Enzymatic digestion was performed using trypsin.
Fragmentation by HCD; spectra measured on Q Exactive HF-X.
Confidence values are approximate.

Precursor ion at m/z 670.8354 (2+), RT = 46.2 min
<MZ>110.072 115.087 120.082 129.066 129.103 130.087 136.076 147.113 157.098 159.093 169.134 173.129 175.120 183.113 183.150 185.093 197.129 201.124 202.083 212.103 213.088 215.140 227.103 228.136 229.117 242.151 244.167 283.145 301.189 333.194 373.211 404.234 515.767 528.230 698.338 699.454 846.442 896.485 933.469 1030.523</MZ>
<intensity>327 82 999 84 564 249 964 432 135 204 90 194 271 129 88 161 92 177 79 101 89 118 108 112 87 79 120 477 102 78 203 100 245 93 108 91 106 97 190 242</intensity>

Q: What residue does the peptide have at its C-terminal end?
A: Lysine [K].

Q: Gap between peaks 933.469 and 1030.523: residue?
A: A gap of 97.054 fits proline (P), residue mass 97.053.

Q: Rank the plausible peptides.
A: FYPSDVEVAWK - 0.99

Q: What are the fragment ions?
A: 120.082 imm F, 136.076 imm Y, 129.103 y1-18, 283.145 a2, 147.113 y1, 130.087 y1-17, 515.767 y9(2+), 1030.523 y9, 159.093 imm W, 933.469 y8, 185.093 int(PS), 157.098 int(PS-28), 846.442 y7, 404.234 y3, 528.230 int(PSDVE), 333.194 y2

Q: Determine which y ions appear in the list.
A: y1, y2, y3, y7, y8 and y9.

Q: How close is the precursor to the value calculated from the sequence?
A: Error in ppm: +8.5 (calculated m/z 670.8297).

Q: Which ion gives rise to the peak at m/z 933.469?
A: mz=933.469; ion=y8; description=the last 8 residues (SDVEVAWK), charge 1+